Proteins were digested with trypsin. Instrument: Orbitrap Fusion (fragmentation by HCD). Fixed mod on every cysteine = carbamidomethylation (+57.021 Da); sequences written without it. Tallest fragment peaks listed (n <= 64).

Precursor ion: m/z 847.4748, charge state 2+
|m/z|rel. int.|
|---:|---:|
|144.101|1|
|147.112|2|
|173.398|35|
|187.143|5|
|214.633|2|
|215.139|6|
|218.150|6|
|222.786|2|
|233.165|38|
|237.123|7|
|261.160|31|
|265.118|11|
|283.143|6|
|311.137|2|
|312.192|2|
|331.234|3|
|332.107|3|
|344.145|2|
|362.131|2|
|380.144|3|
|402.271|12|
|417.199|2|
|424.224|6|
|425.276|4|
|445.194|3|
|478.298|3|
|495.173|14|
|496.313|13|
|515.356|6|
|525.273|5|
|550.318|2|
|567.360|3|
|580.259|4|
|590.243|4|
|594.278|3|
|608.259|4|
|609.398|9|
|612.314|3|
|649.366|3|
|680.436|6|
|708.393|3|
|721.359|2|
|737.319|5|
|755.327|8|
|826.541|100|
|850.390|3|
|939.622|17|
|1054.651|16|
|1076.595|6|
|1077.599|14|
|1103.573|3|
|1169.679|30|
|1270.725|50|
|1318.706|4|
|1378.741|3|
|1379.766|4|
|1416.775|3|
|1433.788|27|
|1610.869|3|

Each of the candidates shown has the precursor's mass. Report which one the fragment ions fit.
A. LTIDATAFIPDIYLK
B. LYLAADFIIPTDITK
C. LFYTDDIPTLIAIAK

(C)
Matching the b and y ions to the spectrum gives 2 for A, 1 for B and 15 for C.

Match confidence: 99%
What each peak is:
y1	147.112
internal-TL-CO	187.143
internal-TL	215.139
y2	218.150
a2	233.165
internal-YT-CO	237.123
b2	261.160
internal-YT	265.118
internal-FY-CO	283.143
internal-FY	311.137
internal-IPT	312.192
y3	331.234
internal-TDD	332.107
internal-DDI	344.145
internal-YTD	380.144
y4	402.271
b3	424.224
internal-IPTL	425.276
internal-TDDI	445.194
internal-YTDD	495.173
internal-PTLIA	496.313
y5	515.356
b4	525.273
internal-PTLIAI	609.398
y13-H2O^2	708.393
b6-H2O	737.319
b6	755.327
y8	826.541
b7-H2O	850.390
y9	939.622
y10	1054.651
y11	1169.679
y12	1270.725
y13-NH3	1416.775
y13	1433.788